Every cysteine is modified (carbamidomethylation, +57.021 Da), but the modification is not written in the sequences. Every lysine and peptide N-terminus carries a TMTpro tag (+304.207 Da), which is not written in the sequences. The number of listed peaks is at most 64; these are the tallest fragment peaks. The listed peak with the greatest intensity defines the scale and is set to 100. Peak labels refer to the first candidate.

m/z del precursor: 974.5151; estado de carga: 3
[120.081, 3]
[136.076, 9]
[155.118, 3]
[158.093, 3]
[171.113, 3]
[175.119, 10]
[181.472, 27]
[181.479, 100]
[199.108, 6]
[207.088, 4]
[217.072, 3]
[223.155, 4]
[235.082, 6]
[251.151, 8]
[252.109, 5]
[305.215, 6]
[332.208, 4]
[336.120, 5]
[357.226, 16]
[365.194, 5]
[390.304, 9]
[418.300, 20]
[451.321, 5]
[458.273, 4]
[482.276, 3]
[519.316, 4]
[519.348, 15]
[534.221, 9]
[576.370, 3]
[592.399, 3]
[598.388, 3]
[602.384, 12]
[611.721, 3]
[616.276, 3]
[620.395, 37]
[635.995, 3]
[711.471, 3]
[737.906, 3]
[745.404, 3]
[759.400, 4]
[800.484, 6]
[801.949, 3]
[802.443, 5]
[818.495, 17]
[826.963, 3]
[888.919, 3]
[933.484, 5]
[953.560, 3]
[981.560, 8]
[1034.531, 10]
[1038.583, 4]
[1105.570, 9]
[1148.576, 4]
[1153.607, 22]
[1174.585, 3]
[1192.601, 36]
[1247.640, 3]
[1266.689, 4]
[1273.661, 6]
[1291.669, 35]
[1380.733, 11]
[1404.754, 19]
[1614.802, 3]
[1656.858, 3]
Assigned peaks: 175.119 y1, 357.226 y3, 458.273 y4, 802.443 y8, 933.484 y9, 1034.531 y10, 1105.570 y11, 1192.601 y12, 1291.669 y13, 1404.754 y14, 418.300 b1, 519.348 b2, 620.395 b3, 818.495 b5, 981.560 b6, 1038.583 b7, 1153.607 b8, 1266.689 b9, 1380.733 b10, 759.400 b11++, 158.093 y1-NH3, 1174.585 y12-H2O, 1273.661 y13-H2O, 602.384 b3-H2O, 800.484 b5-H2O, 390.304 a1, 592.399 a3, 953.560 a6, 171.113 int TP-CO, 199.108 int TP, 223.155 int HL-CO, 251.151 int HL, 252.109 int NH, 336.120 int YGD, 365.194 int LNH, 534.221 int PTYGD, 136.076 Y immonium, 305.215 cleaved tag
Assignment: LTTPTYGDLNHLVSATMSGVTTS[Dehydrated]LR [moderate, 75%]; else LTTPTYGDLNHLVSATMSGVTT[Dehydrated]SLR [very weak, 10%]
Same sequence; the site is what is uncertain.
Observed mass: 2920.523 Da

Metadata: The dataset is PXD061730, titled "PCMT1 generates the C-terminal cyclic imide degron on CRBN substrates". The study's record names Homo sapiens and Mus musculus. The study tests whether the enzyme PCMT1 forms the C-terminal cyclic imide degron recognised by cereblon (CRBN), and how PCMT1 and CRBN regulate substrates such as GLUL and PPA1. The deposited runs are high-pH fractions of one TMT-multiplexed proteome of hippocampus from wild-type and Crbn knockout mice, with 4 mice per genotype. The digesting enzyme was trypsin. Peptides were fragmented with HCD and the spectra were recorded on Orbitrap Eclipse.